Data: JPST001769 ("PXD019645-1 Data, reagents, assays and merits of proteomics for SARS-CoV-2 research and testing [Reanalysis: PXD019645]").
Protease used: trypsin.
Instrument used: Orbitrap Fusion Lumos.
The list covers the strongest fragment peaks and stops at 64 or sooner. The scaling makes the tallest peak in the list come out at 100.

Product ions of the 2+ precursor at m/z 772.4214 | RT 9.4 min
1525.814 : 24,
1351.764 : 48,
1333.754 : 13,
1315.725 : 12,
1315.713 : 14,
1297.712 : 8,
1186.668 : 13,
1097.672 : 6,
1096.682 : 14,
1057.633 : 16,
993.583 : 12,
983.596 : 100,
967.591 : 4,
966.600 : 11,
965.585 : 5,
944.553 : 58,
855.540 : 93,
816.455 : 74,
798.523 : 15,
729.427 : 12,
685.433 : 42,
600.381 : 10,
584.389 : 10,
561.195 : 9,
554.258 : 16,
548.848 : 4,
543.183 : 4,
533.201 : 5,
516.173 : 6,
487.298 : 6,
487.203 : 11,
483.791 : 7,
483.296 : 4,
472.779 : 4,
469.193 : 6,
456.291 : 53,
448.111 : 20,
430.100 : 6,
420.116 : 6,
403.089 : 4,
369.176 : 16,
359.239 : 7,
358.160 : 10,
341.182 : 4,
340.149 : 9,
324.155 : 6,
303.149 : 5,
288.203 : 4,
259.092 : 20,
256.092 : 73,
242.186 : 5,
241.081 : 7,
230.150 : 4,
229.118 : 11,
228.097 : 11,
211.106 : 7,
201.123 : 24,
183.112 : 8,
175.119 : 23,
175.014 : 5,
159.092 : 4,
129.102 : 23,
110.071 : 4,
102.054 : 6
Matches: {"EVEELKSELQAIR": "99%"}
Modified residues: none
Molecular formula: C66H114N18O24
Calculated monoisotopic mass: 1542.8253 Da
Mass error: +1.9 ppm
Cleavages seen: 11 of 12
Precursor neutral mass: 1542.828 Da
Order not fixed by the main ion series: E1-V2
Fragment ions:
a1	102.054
y1	175.119
a2	201.123
b2-H2O	211.106
b2	229.118
y2	288.203
b3-H2O	340.149
b3	358.160
y3	359.239
b4-H2O	469.193
y8^2	472.779
b4	487.203
y4	487.298
y5	600.381
y6	729.427
y7	816.455
y8	944.553
y9	1057.633
y10	1186.668
y11-H2O	1297.712
y11	1315.725